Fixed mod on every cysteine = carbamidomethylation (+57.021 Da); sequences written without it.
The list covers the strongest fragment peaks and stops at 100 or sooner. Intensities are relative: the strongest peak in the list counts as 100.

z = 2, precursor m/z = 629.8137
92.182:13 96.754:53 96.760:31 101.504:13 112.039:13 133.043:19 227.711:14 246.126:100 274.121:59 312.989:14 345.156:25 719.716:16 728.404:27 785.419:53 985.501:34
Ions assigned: a1+ = 133.043 | a2+ = 246.126 | b2+ = 274.121 | b3+ = 345.156 | y7+ = 728.404 | y8+ = 785.419 | y10+ = 985.501
Ranked matches:
  CIAEGPGLQSAR (90%)
PTMs: only the fixed ones; Chemical formula: C51H87N17O18S; Calculated monoisotopic mass: 1257.6136 Da; Precursor mass error: -0.6 ppm; Share of listed intensity explained: 65%; Bond coverage: 4 of 11; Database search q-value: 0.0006; Protein match: Calponin-homology (CH) domain-containing protein (TRIADDRAFT_62084, B3SCS9); Residues: 3748-3759; Precursor neutral mass: 1257.613 Da

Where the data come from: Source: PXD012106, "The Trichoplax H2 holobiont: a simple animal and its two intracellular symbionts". The sample was prepared from Trichoplax sp. H2. Protease for the digest: trypsin. Precursors were fragmented using HCD; instrument: Q Exactive.